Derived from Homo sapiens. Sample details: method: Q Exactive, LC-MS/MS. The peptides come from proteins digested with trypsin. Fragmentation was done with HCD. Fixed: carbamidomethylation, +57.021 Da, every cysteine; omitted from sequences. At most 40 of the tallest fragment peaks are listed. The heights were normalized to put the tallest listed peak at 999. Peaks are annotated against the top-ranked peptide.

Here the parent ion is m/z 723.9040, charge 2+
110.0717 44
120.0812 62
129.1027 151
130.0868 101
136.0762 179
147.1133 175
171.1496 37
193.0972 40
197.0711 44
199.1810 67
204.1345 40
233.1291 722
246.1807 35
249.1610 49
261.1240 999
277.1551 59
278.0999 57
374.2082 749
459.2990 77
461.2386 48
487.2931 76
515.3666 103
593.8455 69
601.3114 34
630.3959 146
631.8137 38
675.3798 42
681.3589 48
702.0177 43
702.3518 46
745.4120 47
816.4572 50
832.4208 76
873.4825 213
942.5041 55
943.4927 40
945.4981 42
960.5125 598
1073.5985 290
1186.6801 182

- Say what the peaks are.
  129.10 → y1-H2O
130.09 → y1-NH3
136.08 → Y immonium
147.11 → y1
233.13 → a2
246.18 → y2
249.16 → internal-YL-CO
261.12 → b2
277.16 → internal-YL
374.21 → b3
459.30 → a4
487.29 → b4
515.37 → y4
593.85 → y11^2
601.31 → b11^2
630.40 → y5
675.38 → y12^2
816.46 → y7
873.48 → y8
942.50 → y9-H2O
943.49 → y9-NH3
960.51 → y9
1073.60 → y10
1186.68 → y11

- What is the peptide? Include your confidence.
  PYLISGADDRLVK
Conf.: near certain